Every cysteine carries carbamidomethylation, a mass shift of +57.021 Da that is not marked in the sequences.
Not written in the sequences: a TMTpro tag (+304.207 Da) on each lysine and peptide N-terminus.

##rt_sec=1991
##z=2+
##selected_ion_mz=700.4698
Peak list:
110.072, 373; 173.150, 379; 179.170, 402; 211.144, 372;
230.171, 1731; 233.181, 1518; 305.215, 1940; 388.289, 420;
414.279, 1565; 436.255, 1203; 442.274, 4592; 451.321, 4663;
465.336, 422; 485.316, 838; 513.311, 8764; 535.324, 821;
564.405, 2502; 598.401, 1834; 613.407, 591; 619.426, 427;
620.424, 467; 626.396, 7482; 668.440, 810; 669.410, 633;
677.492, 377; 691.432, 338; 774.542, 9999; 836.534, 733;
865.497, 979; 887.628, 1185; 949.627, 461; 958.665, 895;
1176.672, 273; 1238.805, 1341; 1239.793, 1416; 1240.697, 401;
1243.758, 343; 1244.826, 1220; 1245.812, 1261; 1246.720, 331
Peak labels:
mz,ion
451.321,y_1
564.405,y_2
677.492,y_3
774.542,y_4
887.628,y_5
958.665,y_6
442.274,b_1
513.311,b_2
626.396,b_3
836.534,b_5
414.279,a_1
485.316,a_2
598.401,a_3
211.144,int(IP)
110.072,Imm-H
305.215,cleaved tag
Hits:
1. HAIPIIK (prob. 99%)
Modifications: only the fixed ones
Theoretical neutral mass: 1398.9208 Da
Mass error: +3.0 ppm
Share of listed intensity explained: 73%
Bond coverage: 6 of 6
Order not fixed by the main ion series: none

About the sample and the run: The material is from Homo sapiens. Recorded for this sample: material: cells; health: childhood B cell precursor acute lymphoblastic leukemia; extract: soluble protein after heat treatment; fraction: 57. Proteins were digested with trypsin. Acquisition details: instrument Q Exactive HF, fragmentation HCD.